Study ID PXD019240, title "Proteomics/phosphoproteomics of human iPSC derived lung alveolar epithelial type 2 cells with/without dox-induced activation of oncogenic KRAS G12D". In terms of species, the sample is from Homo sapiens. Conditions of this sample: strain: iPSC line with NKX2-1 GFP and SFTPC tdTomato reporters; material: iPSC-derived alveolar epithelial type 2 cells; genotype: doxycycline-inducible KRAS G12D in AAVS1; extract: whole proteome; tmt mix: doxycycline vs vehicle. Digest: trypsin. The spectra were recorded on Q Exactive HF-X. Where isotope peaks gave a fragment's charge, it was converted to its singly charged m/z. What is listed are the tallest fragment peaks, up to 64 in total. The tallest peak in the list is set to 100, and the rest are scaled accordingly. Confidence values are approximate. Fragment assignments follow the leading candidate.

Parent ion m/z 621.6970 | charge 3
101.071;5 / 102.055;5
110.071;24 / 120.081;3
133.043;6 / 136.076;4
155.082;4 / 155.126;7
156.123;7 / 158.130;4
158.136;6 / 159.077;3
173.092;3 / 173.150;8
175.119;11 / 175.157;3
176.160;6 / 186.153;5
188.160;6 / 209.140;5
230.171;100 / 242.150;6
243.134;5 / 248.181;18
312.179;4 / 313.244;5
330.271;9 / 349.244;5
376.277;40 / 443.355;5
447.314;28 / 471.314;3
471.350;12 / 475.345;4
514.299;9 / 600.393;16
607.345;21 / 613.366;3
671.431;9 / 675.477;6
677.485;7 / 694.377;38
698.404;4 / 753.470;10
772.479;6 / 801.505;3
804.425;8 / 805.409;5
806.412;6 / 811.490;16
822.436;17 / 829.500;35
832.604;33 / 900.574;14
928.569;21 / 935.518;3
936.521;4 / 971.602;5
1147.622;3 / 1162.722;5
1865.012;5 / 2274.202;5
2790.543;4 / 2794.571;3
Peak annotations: 376.277 y1+; 447.314 y2+; 607.345 y3+; 694.377 y4+; 822.436 y5+; 935.518 y6+; 471.350 b2+; 600.393 b3+; 671.431 b4+; 772.479 b5+; 829.500 b6+; 928.569 b7+; 804.425 y5-H2O+; 805.409 y5-NH3+; 811.490 b6-H2O+; 330.271 a1+; 443.355 a2+; 801.505 a6+; 900.574 a7+; 155.082 internal AT-H2O; 159.077 internal TG; 173.092 internal AT; 242.150 internal IQ; 243.134 internal IE; 101.071 immonium Q; 102.055 immonium E; 133.043 immonium C(cam); 230.171 tag ion; 936.521 y6+ M+1
Top candidate: K(+229.16)IEATGVIQSC(+57.02)AK(+229.16) [0.98]
Modified residues: a TMT 6/10/11-plex tag on K1, carbamidomethylation on C11 and a TMT 6/10/11-plex tag on K13 | Chemical formula: C75[13C]8H145N19[15N]2O24S | Monoisotopic mass: 1862.0701 Da | Mass error: -0.5 ppm | Share of listed intensity explained: 64% | Bonds covered: 11 of 12 | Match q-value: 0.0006 | Organism: Homo sapiens | Measured neutral mass: 1862.069 Da | Order taken from the database: K1-I2